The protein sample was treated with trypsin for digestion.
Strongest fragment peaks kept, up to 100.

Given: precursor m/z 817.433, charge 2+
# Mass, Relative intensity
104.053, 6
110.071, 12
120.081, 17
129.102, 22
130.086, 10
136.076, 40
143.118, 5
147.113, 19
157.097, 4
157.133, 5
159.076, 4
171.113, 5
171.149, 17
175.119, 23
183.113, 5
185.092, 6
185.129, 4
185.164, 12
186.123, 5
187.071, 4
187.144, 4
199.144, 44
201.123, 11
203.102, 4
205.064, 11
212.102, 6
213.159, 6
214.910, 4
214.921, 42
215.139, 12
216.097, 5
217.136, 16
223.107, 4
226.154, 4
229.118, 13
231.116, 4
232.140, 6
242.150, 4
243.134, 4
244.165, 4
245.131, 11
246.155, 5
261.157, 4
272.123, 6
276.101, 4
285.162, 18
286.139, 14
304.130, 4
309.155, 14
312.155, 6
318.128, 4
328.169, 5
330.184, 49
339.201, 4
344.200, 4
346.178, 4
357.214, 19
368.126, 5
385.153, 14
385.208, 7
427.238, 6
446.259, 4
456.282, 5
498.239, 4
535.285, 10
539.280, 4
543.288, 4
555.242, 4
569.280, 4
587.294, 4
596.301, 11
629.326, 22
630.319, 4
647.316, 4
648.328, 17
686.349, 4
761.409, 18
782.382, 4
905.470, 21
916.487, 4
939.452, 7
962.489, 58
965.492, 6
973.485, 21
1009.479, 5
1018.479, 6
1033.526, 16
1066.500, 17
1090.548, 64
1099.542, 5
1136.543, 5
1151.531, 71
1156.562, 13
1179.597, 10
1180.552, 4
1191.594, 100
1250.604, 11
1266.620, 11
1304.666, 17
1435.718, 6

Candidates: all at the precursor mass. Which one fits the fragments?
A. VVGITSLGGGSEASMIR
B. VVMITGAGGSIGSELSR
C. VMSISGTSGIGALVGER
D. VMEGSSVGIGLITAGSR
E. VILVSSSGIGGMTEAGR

Result: B, VVMITGAGGSIGSELSR.

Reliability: 99%
Fragment annotation: 104.053 is imm M, 171.149 is a(2), 175.119 is y(1), 199.144 is b(2), 328.169 is MIT-H2O internal, 330.184 is b(3), 344.200 is VMI internal, 346.178 is MIT internal, 587.294 is y(13)-H2O^2, 596.301 is y(13)^2, 630.319 is y(6)-H2O, 648.328 is y(6), 761.409 is y(7), 905.470 is y(9), 962.489 is y(10), 1033.526 is y(11), 1090.548 is y(12), 1191.594 is y(13), 1435.718 is y(15)